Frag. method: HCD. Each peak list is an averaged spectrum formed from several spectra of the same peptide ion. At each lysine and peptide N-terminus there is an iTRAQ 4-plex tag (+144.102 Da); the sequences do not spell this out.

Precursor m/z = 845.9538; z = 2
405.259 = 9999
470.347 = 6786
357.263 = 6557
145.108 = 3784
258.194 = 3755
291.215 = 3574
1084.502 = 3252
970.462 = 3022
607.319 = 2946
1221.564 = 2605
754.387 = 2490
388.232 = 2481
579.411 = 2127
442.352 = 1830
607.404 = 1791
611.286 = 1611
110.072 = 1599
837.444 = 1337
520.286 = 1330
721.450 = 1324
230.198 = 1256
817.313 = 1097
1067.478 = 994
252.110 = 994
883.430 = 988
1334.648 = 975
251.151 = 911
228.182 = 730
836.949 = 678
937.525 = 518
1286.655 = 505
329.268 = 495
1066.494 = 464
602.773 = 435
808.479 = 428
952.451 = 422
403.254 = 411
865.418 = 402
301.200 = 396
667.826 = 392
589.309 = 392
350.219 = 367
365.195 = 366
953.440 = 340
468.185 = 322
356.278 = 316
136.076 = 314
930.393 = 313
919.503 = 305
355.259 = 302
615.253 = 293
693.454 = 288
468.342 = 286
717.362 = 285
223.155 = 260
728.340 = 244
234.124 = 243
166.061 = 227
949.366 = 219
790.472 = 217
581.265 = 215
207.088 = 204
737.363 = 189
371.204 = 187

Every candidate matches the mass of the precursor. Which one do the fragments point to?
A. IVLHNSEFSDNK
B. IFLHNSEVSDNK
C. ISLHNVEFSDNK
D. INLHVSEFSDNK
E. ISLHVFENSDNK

IVLHNSEFSDNK, choice A.

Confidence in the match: confident, 99%
Identified fragments: 405.259 [y2]; 470.347 [b3]; 357.263 [b2]; 145.108 [whole tag]; 258.194 [b1]; 291.215 [y1]; 1084.502 [y8]; 970.462 [y7]; 607.319 [y4]; 1221.564 [y9]; 754.387 [y5]; 388.232 [y2-NH3]; 579.411 [a4]; 442.352 [a3]; 607.404 [b4]; 611.286 [y9++]; 110.072 [Imm-H]; 837.444 [parent-NH3++]; 520.286 [y3]; 721.450 [b5]; 230.198 [a1]; 1067.478 [y8-NH3]; 252.110 [HN internal]; 883.430 [y6]; 1334.648 [y10]; 251.151 [LH internal]; 836.949 [parent-H2O++]; 937.525 [b7]; 1286.655 [b10]; 329.268 [a2]; 1066.494 [y8-H2O]; 602.773 [y9-NH3++]; 808.479 [b6]; 952.451 [y7-H2O]; 865.418 [y6-H2O]; 667.826 [y10++]; 589.309 [y4-H2O]; 350.219 [VLH internal]; 365.195 [LHN internal]; 953.440 [y7-NH3]; 468.185 [HNSE internal]; 693.454 [a5]; 717.362 [y11++]; 223.155 [LH-CO internal]; 790.472 [b6-H2O]; 737.363 [y5-NH3]